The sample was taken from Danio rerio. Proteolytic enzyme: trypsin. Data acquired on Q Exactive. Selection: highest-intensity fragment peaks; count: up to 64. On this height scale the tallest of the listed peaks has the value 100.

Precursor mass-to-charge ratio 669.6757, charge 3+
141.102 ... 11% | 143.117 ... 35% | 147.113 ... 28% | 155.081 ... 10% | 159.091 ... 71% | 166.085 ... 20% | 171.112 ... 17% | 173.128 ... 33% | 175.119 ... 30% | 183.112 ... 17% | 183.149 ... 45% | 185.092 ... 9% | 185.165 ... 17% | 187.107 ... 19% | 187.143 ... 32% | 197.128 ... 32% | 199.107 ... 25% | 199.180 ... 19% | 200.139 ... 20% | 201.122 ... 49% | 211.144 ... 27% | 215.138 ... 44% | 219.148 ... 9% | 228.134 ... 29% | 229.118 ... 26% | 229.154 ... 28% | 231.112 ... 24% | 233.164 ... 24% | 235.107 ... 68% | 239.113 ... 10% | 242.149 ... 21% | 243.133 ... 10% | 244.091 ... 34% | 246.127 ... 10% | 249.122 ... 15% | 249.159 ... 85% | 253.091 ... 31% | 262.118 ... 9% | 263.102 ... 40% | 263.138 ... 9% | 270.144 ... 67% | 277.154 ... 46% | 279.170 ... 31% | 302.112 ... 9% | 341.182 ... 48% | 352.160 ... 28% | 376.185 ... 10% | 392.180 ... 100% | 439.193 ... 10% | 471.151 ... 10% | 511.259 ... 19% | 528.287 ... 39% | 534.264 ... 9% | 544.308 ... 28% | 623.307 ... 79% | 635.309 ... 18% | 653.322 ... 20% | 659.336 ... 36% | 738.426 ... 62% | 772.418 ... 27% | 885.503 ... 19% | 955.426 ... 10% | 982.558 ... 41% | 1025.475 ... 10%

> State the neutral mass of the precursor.
2006.005 Da, the result of (m/z minus 1.00728) times 3.

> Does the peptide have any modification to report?
No modification to report.

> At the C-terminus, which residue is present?
Residue: lysine (K).

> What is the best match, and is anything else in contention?
* DHVSITWDAPLIDGGSPVK (high, 99%)

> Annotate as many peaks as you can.
147.113 -> y1, 544.308 -> y6, 659.336 -> y7, 772.418 -> y8, 885.503 -> y9, 982.558 -> y10, 253.091 -> b2, 352.160 -> b3, 439.193 -> b4, 653.322 -> b6, 1025.475 -> b9, 229.154 -> y2-NH3, 534.264 -> b5-H2O, 635.309 -> b6-H2O, 341.182 -> internal-GSPV, 159.091 -> immonium W

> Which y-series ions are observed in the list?
y1, y6, y7, y8, y9 and y10.

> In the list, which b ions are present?
b2, b3, b4, b6 and b9.